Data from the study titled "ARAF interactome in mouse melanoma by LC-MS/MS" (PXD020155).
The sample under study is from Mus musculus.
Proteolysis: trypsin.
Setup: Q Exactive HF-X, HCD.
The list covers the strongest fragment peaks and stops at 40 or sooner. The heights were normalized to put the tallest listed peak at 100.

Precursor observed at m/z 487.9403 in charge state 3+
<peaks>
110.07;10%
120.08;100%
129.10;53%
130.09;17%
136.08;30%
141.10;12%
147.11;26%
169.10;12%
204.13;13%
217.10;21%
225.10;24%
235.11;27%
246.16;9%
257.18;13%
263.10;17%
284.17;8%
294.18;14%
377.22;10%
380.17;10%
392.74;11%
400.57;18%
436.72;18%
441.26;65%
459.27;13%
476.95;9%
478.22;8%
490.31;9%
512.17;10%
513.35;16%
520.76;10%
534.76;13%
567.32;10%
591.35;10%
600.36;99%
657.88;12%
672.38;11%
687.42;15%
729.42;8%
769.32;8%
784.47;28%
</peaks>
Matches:
#1 FDPVRVDITSKGK [90%]
Calculated mass: 1460.7987 Da
Precursor error: +0.2 ppm
Matched intensity: 49%
Backbone bonds with an ion: 4 of 12
Protein match: Endoplasmic reticulum membrane protein complex subunit 7 (Emc7, Q9EP72)
Residues: 104-116
Organism: Mus musculus
Order taken from the database: P3-K11
Peak identities: 120.08 (imm. F), 129.10 (y1-H2O), 130.09 (y1-NH3), 147.11 (y1), 204.13 (y2), 235.11 (a2), 263.10 (b2), 400.57 (y11³⁺), 567.32 (int(PVRVD)), 591.35 (y11-H2O²⁺), 600.36 (y11²⁺), 657.88 (y12²⁺)
Likely interfering peptide: SHDGDKFIPAPPSSPLRK (4+), giving 225.10 (b2), 512.17 (b5), 513.35 (y4), 687.42 (y6), 784.47 (y7)